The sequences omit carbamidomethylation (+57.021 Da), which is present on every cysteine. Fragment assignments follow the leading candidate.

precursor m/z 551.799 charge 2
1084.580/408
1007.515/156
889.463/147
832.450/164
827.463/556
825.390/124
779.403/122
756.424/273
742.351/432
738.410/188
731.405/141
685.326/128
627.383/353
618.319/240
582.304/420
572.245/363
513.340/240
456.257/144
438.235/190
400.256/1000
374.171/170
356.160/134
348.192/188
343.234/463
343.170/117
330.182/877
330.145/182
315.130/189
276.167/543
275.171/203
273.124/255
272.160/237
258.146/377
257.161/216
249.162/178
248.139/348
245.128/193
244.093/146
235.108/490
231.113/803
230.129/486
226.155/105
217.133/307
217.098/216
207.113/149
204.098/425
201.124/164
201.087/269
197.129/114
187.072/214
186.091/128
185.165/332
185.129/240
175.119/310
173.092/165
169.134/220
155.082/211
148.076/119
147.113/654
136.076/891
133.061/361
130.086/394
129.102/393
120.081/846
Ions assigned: 120.081 immonium F | 129.102 y1-H2O+ | 130.086 y1-NH3+ | 147.113 y1+ | 248.139 a2+ | 315.130 internal AEN | 330.145 b3-NH3+ | 343.234 y3+ | 400.256 y4+ | 513.340 y5+ | 572.245 b5-H2O+ | 627.383 y6+ | 685.326 b6-H2O+ | 738.410 y7-H2O+ | 742.351 b7-H2O+ | 756.424 y7+ | 827.463 y8+
Best hit: QFAENIGPVK
Estimated confidence: 0.99
Runners-up: none
Molecular formula: C50H79N13O15
Calculated monoisotopic mass: 1101.5819 Da
Share of listed intensity explained: 35%
Backbone bonds with an ion: 7 of 9
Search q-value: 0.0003
Source protein: RNA-binding protein 28 isoform X1 (LOC118271412, A0A9R0DQS5)
Location: 373-382

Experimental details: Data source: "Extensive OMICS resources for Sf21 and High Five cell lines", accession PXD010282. Species listed for the study: Spodoptera frugiperda and Trichoplusia ni. Recorded for this sample: strain: Sf21; material: cells; extract: tryptic peptides, high pH reversed-phase prefractionated; method: MaxQuant Andromeda peak list, HCD FTMS. Digestion was done with trypsin. Fragment peaks have been charge-reduced to 1+ wherever their charge could be determined.